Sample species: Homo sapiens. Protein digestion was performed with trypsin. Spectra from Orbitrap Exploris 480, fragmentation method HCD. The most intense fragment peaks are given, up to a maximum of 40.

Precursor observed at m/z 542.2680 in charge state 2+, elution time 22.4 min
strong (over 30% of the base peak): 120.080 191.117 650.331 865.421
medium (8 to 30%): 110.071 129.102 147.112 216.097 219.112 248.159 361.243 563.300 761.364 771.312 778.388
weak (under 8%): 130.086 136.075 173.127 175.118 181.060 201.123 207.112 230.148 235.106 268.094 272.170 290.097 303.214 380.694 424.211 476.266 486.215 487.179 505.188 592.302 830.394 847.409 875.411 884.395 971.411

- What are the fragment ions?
  147.112 (y1 +K), 248.159 (y2 +T), 361.243 (y3 +L), 476.266 (y4 +D), 563.300 (y5 +S), 650.331 (y6 +S), 778.388 (y7 +Q), 865.421 (y8 +S), 219.112 (b2 +AF), 129.102 (y1-H2O), 130.086 (y1-NH3), 230.148 (y2-H2O), 761.364 (y7-NH3), 380.694 (y7-H2O++), 847.409 (y8-H2O), 424.211 (y8-H2O++), 191.117 (a2), 207.112 (int FS-CO), 216.097 (int SQ), 235.106 (int FS), 290.097 (int SSD), 120.080 (immonium F)

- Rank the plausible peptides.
  AFSQSSDLTK
Assignment confidence: 99%
Runners-up: -